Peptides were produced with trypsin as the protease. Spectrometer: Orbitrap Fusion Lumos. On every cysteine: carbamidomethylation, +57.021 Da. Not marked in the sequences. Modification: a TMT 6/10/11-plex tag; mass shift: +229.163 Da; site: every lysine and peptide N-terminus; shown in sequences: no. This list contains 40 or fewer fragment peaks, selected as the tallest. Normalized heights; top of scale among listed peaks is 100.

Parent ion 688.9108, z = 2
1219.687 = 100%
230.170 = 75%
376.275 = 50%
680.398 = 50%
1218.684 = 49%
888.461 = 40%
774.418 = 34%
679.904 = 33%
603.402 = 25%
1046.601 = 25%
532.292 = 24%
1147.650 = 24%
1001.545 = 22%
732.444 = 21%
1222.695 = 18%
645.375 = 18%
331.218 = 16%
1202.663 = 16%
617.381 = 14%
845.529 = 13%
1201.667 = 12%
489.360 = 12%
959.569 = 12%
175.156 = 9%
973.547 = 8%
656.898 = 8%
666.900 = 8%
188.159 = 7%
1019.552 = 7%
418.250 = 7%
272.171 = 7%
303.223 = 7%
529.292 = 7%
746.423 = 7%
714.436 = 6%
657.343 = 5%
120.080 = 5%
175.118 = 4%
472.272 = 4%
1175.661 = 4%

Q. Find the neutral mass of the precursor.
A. Subtract 1.00728 from the m/z and multiply the result by 2: 1375.807 Da.

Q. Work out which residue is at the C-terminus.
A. K (lysine).

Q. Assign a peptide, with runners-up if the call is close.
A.
1. TSNLENIK [almost certain]

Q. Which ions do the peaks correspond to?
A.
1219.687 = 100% ?
230.170 = 75% whole tag
376.275 = 50% y1
680.398 = 50% parent-NH3^2+
1218.684 = 49% ?
888.461 = 40% b6
774.418 = 34% b5
679.904 = 33% parent-H2O^2+
603.402 = 25% y3
1046.601 = 25% y7
532.292 = 24% b3
1147.650 = 24% ?
1001.545 = 22% b7
732.444 = 21% y4
1222.695 = 18% ?
645.375 = 18% b4
331.218 = 16% b1
1202.663 = 16% ?
617.381 = 14% a4
845.529 = 13% y5
1201.667 = 12% ?
489.360 = 12% y2
959.569 = 12% y6
175.156 = 9% ?
973.547 = 8% a7
656.898 = 8% ?
666.900 = 8% ?
188.159 = 7% ?
1019.552 = 7% ?
418.250 = 7% b2
272.171 = 7% ?
303.223 = 7% a1
529.292 = 7% ?
746.423 = 7% a5
714.436 = 6% y4-H2O
657.343 = 5% ?
120.080 = 5% ?
175.118 = 4% ?
472.272 = 4% ?
1175.661 = 4% ?

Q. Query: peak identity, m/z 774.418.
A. m/z 774.418 represents b5, namely the first 5 residues (TSNLE), charge 1+.

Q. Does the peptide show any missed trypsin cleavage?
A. None were missed.

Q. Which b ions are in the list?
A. b1, b2, b3, b4, b5, b6 and b7.